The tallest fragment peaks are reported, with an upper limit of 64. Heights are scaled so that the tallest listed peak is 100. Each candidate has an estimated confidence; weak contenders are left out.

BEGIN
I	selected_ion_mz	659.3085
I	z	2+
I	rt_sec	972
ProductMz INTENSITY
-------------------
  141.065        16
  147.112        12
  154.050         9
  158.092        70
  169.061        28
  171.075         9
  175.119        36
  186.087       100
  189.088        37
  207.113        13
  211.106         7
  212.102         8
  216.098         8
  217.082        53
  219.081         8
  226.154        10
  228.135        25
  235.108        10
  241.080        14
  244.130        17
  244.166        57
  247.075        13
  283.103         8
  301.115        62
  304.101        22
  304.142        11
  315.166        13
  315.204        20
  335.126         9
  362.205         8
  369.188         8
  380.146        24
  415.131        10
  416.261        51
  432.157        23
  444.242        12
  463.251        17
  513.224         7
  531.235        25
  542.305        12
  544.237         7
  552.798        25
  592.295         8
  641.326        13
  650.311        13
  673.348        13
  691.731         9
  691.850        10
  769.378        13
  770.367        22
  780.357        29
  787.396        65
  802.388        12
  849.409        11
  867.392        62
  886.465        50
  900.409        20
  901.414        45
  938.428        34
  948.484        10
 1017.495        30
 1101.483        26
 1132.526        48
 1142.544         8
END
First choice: NADMVQSQEAPK [99%]
Mods: none | Theoretical neutral mass: 1316.6031 Da | Error: -0.5 ppm | Share of listed intensity explained: 49% | Cleavages seen: 8 of 11 | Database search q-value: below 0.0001 | Neutral mass: 1316.602 Da | Stretches of unproven order: N1-A2, Q6-Q8
Annotated peaks: {"186.087": "b2", "158.092": "a2", "787.396": "y7", "301.115": "b3", "244.166": "y2", "886.465": "y8", "1132.526": "y10", "1017.495": "y9", "169.061": "b2-NH3", "228.135": "int. VQ", "432.157": "b4", "770.367": "y7-NH3", "315.204": "y3", "650.311": "parent-H2O++", "641.326": "y6-H2O", "769.378": "y7-H2O", "247.075": "int. DM", "315.166": "int. VQS", "444.242": "y4", "147.112": "y1", "415.131": "b4-NH3", "226.154": "y2-H2O", "283.103": "b3-H2O", "219.081": "int. DM-CO", "216.098": "int. QS"}
Probable co-eluting peptide: SEYASGMETGGTK [z=2] - b2 217.082, y4 362.205, b3 380.146, y5 463.251, y6 592.295, y8 780.357, y9 867.392, y10 938.428, y11 1101.483

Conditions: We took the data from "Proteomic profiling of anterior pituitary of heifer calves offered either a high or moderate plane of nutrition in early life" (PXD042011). Material from Bos taurus was analysed. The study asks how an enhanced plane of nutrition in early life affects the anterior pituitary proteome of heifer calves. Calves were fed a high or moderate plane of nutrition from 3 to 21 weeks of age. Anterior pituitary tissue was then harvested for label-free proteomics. Sample details: material: anterior pituitary; time: 21 weeks of age. The sample was digested using trypsin. MS instrument: Q Exactive HF | fragmentation: HCD.